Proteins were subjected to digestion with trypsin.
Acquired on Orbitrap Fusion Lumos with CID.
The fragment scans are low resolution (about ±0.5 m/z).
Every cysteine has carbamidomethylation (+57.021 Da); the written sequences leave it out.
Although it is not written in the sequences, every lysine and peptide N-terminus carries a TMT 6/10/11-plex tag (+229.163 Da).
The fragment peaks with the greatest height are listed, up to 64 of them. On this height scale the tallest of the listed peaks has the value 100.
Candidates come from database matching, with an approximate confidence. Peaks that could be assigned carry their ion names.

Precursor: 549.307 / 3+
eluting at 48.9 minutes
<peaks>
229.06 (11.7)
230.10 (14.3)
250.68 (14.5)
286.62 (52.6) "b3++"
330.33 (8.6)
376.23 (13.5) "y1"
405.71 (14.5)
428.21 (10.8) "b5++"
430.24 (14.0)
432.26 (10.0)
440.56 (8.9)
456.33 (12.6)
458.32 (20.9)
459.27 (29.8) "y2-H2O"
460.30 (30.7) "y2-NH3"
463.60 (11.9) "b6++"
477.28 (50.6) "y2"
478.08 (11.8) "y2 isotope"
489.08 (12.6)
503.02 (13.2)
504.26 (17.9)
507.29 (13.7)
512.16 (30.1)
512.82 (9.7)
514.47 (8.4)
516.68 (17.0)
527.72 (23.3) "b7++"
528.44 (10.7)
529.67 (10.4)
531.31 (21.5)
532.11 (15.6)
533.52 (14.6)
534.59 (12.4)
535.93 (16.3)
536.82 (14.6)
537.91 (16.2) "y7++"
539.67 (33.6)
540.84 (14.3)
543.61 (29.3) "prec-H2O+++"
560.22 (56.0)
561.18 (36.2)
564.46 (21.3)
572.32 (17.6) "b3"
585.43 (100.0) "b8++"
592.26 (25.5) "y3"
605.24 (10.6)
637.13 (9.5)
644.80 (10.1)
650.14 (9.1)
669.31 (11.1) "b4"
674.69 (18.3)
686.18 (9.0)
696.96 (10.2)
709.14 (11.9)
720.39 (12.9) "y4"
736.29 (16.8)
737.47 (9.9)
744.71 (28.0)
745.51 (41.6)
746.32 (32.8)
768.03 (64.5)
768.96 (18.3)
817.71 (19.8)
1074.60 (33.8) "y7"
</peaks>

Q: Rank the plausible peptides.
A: ARDPWAQDTK - 0.99

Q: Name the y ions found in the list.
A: y1, y2, y3, y4 and y7.

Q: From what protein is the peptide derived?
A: Chromatin assembly factor 1 subunit A (CHAF1A, Q13111), residues 583 to 592.

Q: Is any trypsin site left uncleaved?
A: Missed after R2; count 1.